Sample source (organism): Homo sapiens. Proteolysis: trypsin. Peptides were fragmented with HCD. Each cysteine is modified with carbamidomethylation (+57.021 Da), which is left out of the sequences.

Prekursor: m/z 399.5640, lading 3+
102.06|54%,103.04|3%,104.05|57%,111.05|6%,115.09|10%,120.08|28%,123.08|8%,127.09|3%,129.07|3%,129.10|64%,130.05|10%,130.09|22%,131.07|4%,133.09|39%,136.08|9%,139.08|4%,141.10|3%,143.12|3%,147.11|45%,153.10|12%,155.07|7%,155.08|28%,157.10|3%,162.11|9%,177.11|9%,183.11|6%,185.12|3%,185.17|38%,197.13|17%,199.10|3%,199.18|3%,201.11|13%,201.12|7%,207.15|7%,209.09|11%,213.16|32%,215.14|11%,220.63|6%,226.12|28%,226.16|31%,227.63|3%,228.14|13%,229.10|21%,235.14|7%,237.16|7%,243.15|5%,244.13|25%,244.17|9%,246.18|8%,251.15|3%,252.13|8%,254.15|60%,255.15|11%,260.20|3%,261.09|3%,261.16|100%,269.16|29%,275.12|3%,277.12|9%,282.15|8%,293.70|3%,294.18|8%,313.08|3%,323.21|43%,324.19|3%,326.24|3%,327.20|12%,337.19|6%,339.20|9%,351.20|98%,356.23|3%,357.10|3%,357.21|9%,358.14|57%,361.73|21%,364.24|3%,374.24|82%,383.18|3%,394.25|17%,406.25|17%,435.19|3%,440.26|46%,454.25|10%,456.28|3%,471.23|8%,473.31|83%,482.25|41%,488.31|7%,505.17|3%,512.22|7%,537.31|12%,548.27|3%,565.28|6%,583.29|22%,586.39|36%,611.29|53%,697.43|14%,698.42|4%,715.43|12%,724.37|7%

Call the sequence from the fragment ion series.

With m/z 399.5640 and charge 3+, the precursor has a neutral mass of 1195.670 Da.

y ladder from the C-terminus, baseline water + proton = 19.018:
y1 147.11: +128.09 = K
y2 261.16: +114.05 = N
y3 374.24: +113.08 = L/I
y4 473.31: +99.07 = V
y5 586.39: +113.08 = L/I
y6 715.43: +129.04 = E
Last y ion to MH+: 481.25 = a gap, not read here

b series (read from the N-terminus; start 1.007, a proton):
b2 155.08: +154.07 = maybe G + P; order not shown
b3 254.15: +99.07 = V
b4 351.20: +97.05 = P
b5 482.25: +131.05 = M
b6 611.29: +129.04 = E
b7 724.37: +113.08 = L/I

Partial sequence: [154.07]VPMELVLNK. Read L as L or I.

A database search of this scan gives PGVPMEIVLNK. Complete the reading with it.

PG accounts for the 154.07 gap (calc. 154.074).
The peptide's calculated mass is 1195.663 Da.

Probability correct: 99%
Fragment ions:
Imm-E	102.06
Imm-M	104.05
a2	127.09
y1-H2O	129.10
y1-NH3	130.09
y1	147.11
b2	155.08
internal-GV	157.10
internal-IV-CO	185.17
internal-VP	197.13
internal-PM-CO	201.11
internal-IV	213.16
a3	226.16
internal-LN	228.14
internal-PM	229.10
y4^2	237.16
y2-H2O	243.15
y2-NH3	244.13
b3	254.15
internal-ME	261.09
y2	261.16
y5^2	293.70
a4	323.21
internal-IVL	326.24
b4	351.20
y3-H2O	356.23
y3-NH3	357.21
internal-PME	358.14
y3	374.24
a5	454.25
y4-NH3	456.28
internal-PMEI	471.23
y4	473.31
b5	482.25
a6	583.29
y5	586.39
b6	611.29
y6-H2O	697.43
y6	715.43
b7	724.37